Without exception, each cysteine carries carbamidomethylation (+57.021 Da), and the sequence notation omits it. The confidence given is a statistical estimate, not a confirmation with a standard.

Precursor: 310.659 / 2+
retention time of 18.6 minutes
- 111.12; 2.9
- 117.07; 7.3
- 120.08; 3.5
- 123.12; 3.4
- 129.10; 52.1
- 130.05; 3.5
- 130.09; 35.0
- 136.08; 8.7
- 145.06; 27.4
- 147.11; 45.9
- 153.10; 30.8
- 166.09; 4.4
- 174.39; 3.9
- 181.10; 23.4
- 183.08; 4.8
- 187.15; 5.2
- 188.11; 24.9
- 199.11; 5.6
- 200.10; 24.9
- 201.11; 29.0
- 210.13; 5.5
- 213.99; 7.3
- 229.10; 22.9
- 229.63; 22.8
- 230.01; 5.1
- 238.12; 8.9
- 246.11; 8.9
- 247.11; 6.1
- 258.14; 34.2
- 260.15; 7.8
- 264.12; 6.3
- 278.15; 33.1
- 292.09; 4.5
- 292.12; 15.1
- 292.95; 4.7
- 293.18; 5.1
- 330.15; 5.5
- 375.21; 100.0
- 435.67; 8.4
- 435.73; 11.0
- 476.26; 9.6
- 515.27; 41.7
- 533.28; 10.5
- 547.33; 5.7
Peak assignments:
- 147.11: y1 +K
- 278.15: y2 +M
- 375.21: y3 +P
- 476.26: y4 +T
- 533.28: y5 +G
- 145.06: b2 +SG
- 246.11: b3 +T
- 129.10: y1-H2O
- 130.09: y1-NH3
- 260.15: y2-H2O
- 229.63: y4-H2O(2+)
- 515.27: y5-H2O
- 258.14: y5-H2O(2+)
- 117.07: a2
- 181.10: internal-TP-H2O
- 199.11: internal-TP
- 201.11: internal-PM-CO
- 229.10: internal-PM
- 330.15: internal-TPM
Assignment: SGTPMK, high, 98%
Modifications: none
Elemental formula: C25H45N7O9S
Monoisotopic mass: 619.2999 Da
Protein's organism: Homo sapiens
Residues whose order the peaks leave open: none

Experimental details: Taxon: Homo sapiens. Proteins were proteolysed with trypsin. Fragmentation | HCD.